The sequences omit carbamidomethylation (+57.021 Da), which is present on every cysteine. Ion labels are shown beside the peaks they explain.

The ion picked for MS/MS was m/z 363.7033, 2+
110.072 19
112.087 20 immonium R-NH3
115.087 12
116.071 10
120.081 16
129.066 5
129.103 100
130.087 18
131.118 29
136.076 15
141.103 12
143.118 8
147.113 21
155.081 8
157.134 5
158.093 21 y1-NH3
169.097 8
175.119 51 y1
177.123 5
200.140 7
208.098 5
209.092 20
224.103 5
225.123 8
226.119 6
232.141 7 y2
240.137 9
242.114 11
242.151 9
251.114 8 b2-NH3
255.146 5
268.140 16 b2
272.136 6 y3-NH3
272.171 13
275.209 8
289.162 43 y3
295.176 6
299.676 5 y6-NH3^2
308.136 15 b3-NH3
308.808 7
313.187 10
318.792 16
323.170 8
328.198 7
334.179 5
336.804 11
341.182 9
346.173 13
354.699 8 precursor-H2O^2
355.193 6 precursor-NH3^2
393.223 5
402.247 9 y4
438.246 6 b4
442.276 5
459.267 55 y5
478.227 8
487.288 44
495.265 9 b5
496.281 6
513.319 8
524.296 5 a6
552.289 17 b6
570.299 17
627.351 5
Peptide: (pyro)-QRGLGGR
ID confidence: very high, 99%
Other possibilities: none
Mods: cyclisation to pyroglutamate on the N-terminus; Elemental formula: C29H51N13O9; Precursor mass error: -1.7 ppm; Share of listed intensity explained: 34%; Bonds covered: 5 of 6; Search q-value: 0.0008; Protein: Neurosecretory protein VGF (VGF, O15240)

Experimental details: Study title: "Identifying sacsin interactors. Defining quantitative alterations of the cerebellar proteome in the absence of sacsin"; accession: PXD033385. Species listed for the study: Homo sapiens and Mus musculus. Recorded for this sample: strain: SH-SY5Y; material: SH-SY5Y cells differentiated into neurons; genotype: wild type; treatment: anti-sacsin immunoprecipitation; extract: sacsin immunoprecipitation eluate; method: Q Exactive HF. Cleaved with trypsin. The spectra were recorded with HCD fragmentation.